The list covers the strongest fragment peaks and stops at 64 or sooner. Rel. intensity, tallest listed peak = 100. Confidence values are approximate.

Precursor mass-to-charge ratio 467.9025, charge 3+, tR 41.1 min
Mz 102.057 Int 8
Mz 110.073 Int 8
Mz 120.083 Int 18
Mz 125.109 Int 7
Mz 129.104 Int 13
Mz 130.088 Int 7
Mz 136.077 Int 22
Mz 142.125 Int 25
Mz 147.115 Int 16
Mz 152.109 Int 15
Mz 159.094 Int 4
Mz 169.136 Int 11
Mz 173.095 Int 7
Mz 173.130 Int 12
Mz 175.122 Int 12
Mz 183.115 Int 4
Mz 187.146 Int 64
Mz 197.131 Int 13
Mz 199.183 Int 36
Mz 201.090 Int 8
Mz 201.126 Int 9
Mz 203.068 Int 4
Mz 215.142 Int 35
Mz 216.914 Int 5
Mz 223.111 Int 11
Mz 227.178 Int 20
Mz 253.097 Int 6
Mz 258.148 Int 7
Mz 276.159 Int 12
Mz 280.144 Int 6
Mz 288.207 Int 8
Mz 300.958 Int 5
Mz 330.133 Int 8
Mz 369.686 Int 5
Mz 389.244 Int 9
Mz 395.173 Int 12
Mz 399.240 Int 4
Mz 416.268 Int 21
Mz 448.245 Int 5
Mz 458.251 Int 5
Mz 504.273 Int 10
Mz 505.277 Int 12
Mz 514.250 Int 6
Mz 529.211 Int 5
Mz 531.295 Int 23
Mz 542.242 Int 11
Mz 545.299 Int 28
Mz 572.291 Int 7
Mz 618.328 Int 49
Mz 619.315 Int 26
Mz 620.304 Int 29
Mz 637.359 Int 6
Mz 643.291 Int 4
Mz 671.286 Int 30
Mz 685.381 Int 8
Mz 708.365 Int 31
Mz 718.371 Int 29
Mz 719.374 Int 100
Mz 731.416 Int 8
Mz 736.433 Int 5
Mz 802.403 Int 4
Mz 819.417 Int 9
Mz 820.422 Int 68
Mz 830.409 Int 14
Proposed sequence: AAHDFELSDQIR [confident]
PTMs: none
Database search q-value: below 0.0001
Measured neutral mass: 1400.686 Da
Order not fixed by the main ion series: A1-H3
Labelled peaks:
ion	m/z
y5	618.328
b6	671.286
y4	531.295
y3	416.268
immonium F	120.083
y1	175.122
b4	395.173
b5	542.242
y8^2+	504.273
immonium H	110.073
y2	288.207
y6	731.416
immonium E	102.057
b3	280.144
a5	514.250
int. HDFE	529.211
y3-17	399.240
a6	643.291

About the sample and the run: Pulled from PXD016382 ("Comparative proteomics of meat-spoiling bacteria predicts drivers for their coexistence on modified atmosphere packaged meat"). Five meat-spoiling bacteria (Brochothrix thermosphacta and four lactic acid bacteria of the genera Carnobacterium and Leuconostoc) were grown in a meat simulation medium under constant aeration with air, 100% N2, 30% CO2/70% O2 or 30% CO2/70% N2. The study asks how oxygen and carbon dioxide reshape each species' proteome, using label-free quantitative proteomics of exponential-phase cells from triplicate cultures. Sample details: material: bacterial cells; medium: meat simulation medium; time: exponential growth phase. The protease used was trypsin. MS2 spectra: HCD, acquired on Q Exactive HF-X.